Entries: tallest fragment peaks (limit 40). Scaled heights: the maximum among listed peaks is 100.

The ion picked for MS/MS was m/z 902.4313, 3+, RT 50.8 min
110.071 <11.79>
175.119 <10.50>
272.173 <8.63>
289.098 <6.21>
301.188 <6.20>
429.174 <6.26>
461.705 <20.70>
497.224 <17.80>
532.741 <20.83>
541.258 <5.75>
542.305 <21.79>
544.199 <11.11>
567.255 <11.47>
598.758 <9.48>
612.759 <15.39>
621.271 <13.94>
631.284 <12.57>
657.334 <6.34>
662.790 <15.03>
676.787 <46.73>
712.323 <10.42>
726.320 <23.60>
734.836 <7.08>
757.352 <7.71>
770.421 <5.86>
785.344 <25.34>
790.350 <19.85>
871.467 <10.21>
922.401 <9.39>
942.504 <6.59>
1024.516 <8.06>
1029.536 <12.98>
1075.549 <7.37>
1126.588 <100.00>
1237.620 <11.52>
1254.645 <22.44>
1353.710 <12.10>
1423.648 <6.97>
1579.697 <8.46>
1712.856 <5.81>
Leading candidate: [+42.0106]-RDDDGALHAAC[+57.0215]QVQPSATLDAAQPR (prob. 0.99)
Monoisotopic mass: 2704.2623 Da; Mass error: +3.6 ppm; Intensity explained: 81%; Bond coverage: 18 of 24; Protein match: Extracellular superoxide dismutase [Cu-Zn] (SOD3, P08294); Species: Homo sapiens; Precursor neutral mass: 2704.272 Da; Order not fixed by the main ion series: R1-D3, G5-L7, A21-Q23
Labelled peaks: imm(H) (110.071), y1+ (175.119), y2+ (272.173), C[+57.0215]Q internal (289.098), b3+ (429.174), b8++ (461.705), b9++ (497.224), b10++ (532.741), y5+ (542.305), b4+ (544.199), b11++ (612.759), y6+ (657.334), b12++ (676.787), b13++ (726.320), a7+ (757.352), y7+ (770.421), b7+ (785.344), b14++ (790.350), y8+ (871.467), b8+ (922.401), y9+ (942.504), y10+ (1029.536), y11+ (1126.588), y12-NH3+ (1237.620), y12+ (1254.645), y13+ (1353.710), b14+ (1579.697), y16+ (1712.856)

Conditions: Source organism: Homo sapiens. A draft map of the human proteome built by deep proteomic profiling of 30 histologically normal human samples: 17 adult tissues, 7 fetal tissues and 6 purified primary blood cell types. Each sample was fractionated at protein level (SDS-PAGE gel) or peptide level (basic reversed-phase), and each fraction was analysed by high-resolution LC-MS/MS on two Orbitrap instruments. Conditions of this sample: clinical group: histologically normal; time: adult; material: prostate; extract: SDS-PAGE gel protein fractionation; method: gel fractionation, LTQ Orbitrap Elite; fraction: 18. Digestion was done with trypsin. Method used for fragmentation: HCD.